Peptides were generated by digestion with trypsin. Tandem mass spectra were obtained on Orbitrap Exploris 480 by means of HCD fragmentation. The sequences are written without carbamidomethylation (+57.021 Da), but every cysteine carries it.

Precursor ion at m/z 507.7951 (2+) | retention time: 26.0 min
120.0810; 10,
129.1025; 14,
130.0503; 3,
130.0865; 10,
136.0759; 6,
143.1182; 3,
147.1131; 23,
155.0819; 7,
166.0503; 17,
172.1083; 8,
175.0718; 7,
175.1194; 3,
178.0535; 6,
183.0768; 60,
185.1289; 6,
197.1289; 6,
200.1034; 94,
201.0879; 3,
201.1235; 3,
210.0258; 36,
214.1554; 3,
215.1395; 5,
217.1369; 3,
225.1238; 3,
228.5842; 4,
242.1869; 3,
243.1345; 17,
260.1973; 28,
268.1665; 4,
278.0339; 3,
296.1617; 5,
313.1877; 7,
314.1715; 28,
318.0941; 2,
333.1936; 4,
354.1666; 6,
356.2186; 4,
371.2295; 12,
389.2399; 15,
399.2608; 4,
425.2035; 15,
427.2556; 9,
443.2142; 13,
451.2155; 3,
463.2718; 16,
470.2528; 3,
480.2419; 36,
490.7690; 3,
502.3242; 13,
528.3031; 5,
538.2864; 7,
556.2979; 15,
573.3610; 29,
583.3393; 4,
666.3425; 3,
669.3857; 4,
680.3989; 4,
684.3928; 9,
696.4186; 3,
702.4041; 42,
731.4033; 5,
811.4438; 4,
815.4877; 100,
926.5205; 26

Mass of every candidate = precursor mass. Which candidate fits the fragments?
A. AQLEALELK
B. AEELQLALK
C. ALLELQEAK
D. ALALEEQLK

A - AQLEALELK.

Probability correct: 0.99
Marked peaks: y1-H2O (129.1025), y1-NH3 (130.0865), y1 (147.1131), a2 (172.1083), b2-NH3 (183.0768), internal AL (185.1289), b2 (200.1034), internal EA (201.0879), internal LE-CO (215.1395), internal LE-H2O (225.1238), y2-H2O (242.1869), internal LE (243.1345), y2 (260.1973), b3-NH3 (296.1617), b3 (313.1877), internal LEA (314.1715), internal LEL (356.2186), y3-H2O (371.2295), y3 (389.2399), b4-NH3 (425.2035), internal LEAL (427.2556), internal EALE (443.2142), y8-H2O++ (463.2718), y4 (502.3242), y5 (573.3610), y6-H2O (684.3928), y6 (702.4041), y7 (815.4877), y8-NH3 (926.5205)